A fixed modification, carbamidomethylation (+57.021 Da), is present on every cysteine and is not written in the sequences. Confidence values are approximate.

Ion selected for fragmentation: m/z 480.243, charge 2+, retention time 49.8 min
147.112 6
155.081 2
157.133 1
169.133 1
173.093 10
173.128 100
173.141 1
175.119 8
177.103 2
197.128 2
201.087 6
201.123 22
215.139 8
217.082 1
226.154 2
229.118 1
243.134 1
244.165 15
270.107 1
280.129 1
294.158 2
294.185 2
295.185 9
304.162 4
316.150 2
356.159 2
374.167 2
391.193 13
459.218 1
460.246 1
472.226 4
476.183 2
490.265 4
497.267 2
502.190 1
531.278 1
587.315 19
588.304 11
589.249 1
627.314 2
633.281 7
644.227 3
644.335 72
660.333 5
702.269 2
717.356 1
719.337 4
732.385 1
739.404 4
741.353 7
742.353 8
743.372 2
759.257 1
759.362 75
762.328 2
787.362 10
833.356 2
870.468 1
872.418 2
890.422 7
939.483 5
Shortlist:
* SLDGPVSER (near certain, 99%)
Modifications: none
Bonds covered: 7 of 8
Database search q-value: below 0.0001
Organism: Bdellovibrio bacteriovorus
Measured neutral mass: 958.471 Da
Stretches of unproven order: S1-L2
Peak labels:
147.112 6 n/a
155.081 2 internal GP
157.133 1 n/a
169.133 1 internal PV-CO
173.093 10 n/a
173.128 100 a2
173.141 1 n/a
175.119 8 y1
177.103 2 n/a
197.128 2 internal PV
201.087 6 n/a
201.123 22 b2
215.139 8 n/a
217.082 1 internal SE
226.154 2 n/a
229.118 1 internal LD
243.134 1 n/a
244.165 15 n/a
270.107 1 internal DGP
280.129 1 n/a
294.158 2 y5++
294.185 2 n/a
295.185 9 n/a
304.162 4 y2
316.150 2 b3
356.159 2 n/a
374.167 2 y3-NH3
391.193 13 y3
459.218 1 n/a
460.246 1 n/a
472.226 4 n/a
476.183 2 n/a
490.265 4 y4
497.267 2 n/a
502.190 1 n/a
531.278 1 n/a
587.315 19 y5
588.304 11 n/a
589.249 1 n/a
627.314 2 y6-NH3
633.281 7 n/a
644.227 3 n/a
644.335 72 y6
660.333 5 n/a
702.269 2 n/a
717.356 1 n/a
719.337 4 n/a
732.385 1 n/a
739.404 4 n/a
741.353 7 y7-H2O
742.353 8 n/a
743.372 2 n/a
759.257 1 n/a
759.362 75 y7
762.328 2 n/a
787.362 10 n/a
833.356 2 n/a
870.468 1 n/a
872.418 2 n/a
890.422 7 n/a
939.483 5 n/a

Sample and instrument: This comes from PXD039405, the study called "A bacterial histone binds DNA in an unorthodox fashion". The sample: organism: Bdellovibrio bacteriovorus; material: cells; extract: whole cell extract; method: Q Exactive, HCD, 120 min gradient. Proteins were proteolysed with trypsin. The peptide ions were fragmented by HCD.